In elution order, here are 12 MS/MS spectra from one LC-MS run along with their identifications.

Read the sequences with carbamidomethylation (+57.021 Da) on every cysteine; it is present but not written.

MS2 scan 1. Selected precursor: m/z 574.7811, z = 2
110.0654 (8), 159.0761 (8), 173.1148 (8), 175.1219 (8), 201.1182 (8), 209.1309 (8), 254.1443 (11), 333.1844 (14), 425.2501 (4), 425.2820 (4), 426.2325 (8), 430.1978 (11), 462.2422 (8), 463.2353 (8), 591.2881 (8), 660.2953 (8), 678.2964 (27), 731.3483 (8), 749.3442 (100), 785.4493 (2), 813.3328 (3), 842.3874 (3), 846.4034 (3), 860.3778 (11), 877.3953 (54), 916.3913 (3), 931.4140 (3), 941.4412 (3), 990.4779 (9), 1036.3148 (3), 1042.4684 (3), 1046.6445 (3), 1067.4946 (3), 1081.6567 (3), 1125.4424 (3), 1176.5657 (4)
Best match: ASLQASEETGR (prob. 0.99)
Fragment assignments:
- 159.08: b2
- 175.12: y1
- 254.14: b3-18
- 333.18: y3
- 430.20: y8-18^2+
- 660.30: y6-18
- 678.30: y6
- 749.34: y7
- 860.38: y8-17
- 877.40: y8
- 990.48: y9

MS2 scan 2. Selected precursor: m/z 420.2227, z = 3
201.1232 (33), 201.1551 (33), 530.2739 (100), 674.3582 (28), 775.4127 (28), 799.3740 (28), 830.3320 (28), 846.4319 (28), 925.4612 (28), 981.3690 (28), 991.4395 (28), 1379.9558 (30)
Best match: AQVNATLNHYK (prob. 0.90)
Fragment assignments:
- 530.27: y9^2+
- 674.36: y5
- 775.41: y6
- 846.43: y7

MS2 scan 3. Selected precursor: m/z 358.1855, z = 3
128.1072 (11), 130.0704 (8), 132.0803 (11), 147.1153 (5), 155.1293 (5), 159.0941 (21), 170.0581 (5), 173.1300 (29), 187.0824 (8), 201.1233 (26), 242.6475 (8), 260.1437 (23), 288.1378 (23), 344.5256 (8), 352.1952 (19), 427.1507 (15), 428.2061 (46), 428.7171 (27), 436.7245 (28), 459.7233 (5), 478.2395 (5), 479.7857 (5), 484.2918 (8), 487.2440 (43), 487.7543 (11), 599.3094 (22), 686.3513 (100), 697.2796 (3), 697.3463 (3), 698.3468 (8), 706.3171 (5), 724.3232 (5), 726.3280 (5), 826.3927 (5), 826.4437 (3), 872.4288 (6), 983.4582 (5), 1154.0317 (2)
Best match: VTWSDSHIK (prob. 0.99)
Fragment assignments:
- 147.12: y1
- 159.09: immonium W
- 173.13: a2
- 201.12: b2
- 242.65: y4^2+
- 288.14: int. TW
- 428.21: y7-17^2+
- 436.72: y7^2+
- 478.24: y8-18^2+
- 484.29: y4
- 487.24: y8^2+
- 599.31: y5
- 686.35: y6
- 872.43: y7

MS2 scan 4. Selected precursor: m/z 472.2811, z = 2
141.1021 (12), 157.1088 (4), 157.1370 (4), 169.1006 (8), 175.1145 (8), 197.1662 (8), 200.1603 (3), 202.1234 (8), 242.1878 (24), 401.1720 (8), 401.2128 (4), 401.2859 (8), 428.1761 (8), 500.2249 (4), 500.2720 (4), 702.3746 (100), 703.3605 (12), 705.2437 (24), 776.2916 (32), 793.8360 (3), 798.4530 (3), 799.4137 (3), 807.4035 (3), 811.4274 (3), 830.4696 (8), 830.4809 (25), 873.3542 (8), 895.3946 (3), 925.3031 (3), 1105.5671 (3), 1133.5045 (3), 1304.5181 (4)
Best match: LKGEDLIR (prob. 0.85)
Fragment assignments:
- 157.11: y1-18
- 242.19: b2
- 401.29: y3
- 702.37: y6
- 830.47: y7

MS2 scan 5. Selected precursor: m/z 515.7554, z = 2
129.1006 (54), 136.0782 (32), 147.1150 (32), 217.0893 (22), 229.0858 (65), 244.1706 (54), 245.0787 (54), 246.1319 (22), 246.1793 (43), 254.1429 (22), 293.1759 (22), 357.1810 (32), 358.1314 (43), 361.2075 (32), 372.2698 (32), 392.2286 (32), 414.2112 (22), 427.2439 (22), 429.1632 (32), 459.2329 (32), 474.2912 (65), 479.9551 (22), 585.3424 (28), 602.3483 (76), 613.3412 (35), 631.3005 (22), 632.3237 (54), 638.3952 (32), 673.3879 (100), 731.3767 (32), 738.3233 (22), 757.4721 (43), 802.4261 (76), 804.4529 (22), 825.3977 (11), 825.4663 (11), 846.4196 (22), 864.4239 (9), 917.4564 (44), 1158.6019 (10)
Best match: [Acetyl]-ADEAQIDVK (prob. 0.99)
Fragment assignments:
- 129.10: y1-18
- 147.12: y1
- 229.09: b2
- 245.08: int. DE
- 246.18: y2
- 358.13: b3
- 361.21: y3
- 429.16: b4
- 459.23: y8^2+
- 474.29: y4
- 602.35: y5
- 673.39: y6
- 802.43: y7
- 917.46: y8

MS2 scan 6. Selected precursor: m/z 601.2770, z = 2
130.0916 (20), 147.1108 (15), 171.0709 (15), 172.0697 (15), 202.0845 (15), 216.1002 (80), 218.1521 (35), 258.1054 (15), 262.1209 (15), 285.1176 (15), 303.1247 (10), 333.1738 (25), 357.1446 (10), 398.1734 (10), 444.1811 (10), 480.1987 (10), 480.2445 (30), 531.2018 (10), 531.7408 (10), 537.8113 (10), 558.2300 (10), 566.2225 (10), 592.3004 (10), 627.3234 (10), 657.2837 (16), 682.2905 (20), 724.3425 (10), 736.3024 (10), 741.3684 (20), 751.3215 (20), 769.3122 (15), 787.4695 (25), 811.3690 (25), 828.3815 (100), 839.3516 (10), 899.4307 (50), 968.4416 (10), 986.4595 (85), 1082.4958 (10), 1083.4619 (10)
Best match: TNSASNFFDAK (prob. 0.99)
Fragment assignments:
- 147.11: y1
- 202.08: int. NS
- 216.10: b2
- 218.15: y2
- 262.12: int. NF
- 285.12: b3-18
- 303.12: b3
- 333.17: y3
- 357.14: b4-17
- 444.18: b5-17
- 480.24: y4
- 627.32: y5
- 724.34: y6-17
- 741.37: y6
- 811.37: y7-17
- 828.38: y7
- 899.43: y8
- 968.44: y9-18
- 986.46: y9
- 1082.50: y10-18
- 1083.46: y10-17

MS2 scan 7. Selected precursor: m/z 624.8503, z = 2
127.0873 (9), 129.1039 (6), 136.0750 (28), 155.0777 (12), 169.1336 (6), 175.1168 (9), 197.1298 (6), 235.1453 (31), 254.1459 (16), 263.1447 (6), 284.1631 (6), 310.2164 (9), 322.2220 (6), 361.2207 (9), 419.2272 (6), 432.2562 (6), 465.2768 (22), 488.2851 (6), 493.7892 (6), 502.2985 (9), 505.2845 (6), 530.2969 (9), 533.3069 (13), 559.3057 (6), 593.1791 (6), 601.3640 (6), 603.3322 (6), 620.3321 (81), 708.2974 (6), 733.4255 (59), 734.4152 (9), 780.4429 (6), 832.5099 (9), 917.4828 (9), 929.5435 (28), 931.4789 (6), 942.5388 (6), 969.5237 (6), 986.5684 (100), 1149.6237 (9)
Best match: VYGPVISTAVSR (prob. 0.99)
Fragment assignments:
- 136.08: immonium Y
- 169.13: int. PV-28
- 175.12: y1
- 197.13: int. PV
- 235.15: a2
- 310.22: int. PVI
- 361.22: y3
- 432.26: y4
- 465.28: y9^2+
- 493.79: y10^2+
- 533.31: y5
- 620.33: y6
- 733.43: y7
- 929.54: y9
- 969.52: b10-18
- 986.57: y10
- 1149.62: y11

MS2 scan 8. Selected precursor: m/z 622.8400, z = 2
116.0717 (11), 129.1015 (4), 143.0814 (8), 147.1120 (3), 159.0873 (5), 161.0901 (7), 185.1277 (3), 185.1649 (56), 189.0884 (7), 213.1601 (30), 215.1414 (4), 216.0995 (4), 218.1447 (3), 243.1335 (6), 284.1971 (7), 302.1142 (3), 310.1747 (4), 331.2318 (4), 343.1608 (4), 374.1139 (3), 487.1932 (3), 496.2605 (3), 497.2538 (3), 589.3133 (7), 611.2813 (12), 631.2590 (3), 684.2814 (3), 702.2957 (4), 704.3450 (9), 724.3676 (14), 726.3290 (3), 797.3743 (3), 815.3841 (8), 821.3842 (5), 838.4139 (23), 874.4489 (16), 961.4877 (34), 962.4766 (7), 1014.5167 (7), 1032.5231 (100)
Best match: VIASGLDEELAK (prob. 0.99)
Fragment assignments:
- 129.10: y1-18
- 147.11: y1
- 185.13: int. IA
- 185.16: a2
- 213.16: b2
- 216.10: int. ASG
- 243.13: int. EL
- 284.20: b3
- 331.23: y3
- 589.31: y5
- 704.35: y6
- 874.45: y8
- 961.49: y9
- 1014.52: y10-18
- 1032.52: y10

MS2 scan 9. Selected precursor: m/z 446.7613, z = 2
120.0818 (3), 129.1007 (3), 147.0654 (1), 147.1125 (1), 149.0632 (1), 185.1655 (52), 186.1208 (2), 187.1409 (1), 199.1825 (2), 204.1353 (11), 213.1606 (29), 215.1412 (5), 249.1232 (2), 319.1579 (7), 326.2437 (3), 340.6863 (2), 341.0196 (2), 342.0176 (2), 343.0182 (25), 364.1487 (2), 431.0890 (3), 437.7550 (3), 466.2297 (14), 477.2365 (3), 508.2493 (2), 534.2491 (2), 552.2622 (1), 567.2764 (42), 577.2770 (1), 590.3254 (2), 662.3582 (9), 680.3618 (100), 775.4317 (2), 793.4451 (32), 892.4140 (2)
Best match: VLLTFDGK (prob. 0.99)
Fragment assignments:
- 120.08: immonium F
- 129.10: y1-18
- 147.11: y1
- 185.17: a2
- 204.14: y2
- 213.16: b2
- 215.14: int. LT
- 249.12: int. TF
- 319.16: y3
- 326.24: b3
- 340.69: y6^2+
- 364.15: int. TFD
- 437.76: prec-18^2+
- 466.23: y4
- 477.24: int. LTFD
- 567.28: y5
- 662.36: y6-18
- 680.36: y6
- 775.43: y7-18
- 793.45: y7

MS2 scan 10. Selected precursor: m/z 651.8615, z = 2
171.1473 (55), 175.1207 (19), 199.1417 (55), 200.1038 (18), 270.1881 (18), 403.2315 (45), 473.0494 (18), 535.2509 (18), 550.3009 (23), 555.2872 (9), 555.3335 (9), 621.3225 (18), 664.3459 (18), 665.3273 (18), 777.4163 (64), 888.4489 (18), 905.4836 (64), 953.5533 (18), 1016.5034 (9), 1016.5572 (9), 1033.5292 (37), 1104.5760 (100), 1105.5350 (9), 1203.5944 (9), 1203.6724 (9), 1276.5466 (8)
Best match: VVAQQLNFIDR (prob. 0.99)
Fragment assignments:
- 171.15: a2
- 175.12: y1
- 199.14: b2
- 200.10: int. AQ
- 403.23: y3
- 550.30: y4
- 664.35: y5
- 777.42: y6
- 888.45: y7-17
- 905.48: y7
- 1016.50: y8-17
- 1033.53: y8
- 1104.58: y9

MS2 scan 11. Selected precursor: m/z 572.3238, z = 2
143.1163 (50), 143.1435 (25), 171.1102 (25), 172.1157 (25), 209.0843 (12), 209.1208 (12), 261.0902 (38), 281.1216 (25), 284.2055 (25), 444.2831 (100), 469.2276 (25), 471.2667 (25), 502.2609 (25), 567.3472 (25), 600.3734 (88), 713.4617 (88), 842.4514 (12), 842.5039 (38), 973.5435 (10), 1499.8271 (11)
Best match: AVMEIGVPSLK (prob. 0.99)
Fragment assignments:
- 143.12: a2
- 171.11: b2
- 261.09: int. ME
- 444.28: y4
- 600.37: y6
- 713.46: y7
- 842.50: y8
- 973.54: y9

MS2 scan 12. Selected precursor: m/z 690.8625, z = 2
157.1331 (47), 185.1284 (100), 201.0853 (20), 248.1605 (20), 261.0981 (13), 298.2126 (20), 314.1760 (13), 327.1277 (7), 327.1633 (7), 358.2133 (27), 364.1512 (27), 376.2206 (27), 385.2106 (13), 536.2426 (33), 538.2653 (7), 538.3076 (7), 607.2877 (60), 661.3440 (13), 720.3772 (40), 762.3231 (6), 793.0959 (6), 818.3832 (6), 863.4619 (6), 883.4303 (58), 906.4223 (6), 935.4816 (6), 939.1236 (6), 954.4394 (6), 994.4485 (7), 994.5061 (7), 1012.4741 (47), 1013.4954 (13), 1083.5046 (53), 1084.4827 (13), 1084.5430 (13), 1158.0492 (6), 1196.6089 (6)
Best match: ALLAEYIACQTK (prob. 0.99)
Fragment assignments:
- 157.13: a2
- 185.13: b2
- 201.09: int. AE
- 248.16: y2
- 298.21: b3
- 358.21: y3-18
- 364.15: int. AEY
- 376.22: y3
- 536.24: y4
- 607.29: y5
- 661.34: b6
- 720.38: y6
- 883.43: y7
- 994.45: y8-18
- 1012.47: y8
- 1083.50: y9
- 1196.61: y10

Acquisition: The sample is from Cicer arietinum. Phosphoproteome study of chickpea seeds across three sequential developmental phases (nutrient synthesis, accumulation and utilization), spanning the photoheterotrophic developing seed to mature and germinating seeds. TiO2-enriched phosphopeptides from each phase were analysed in triplicate. Enzymatic digestion was performed using trypsin. The measurements were made on TripleTOF 6600.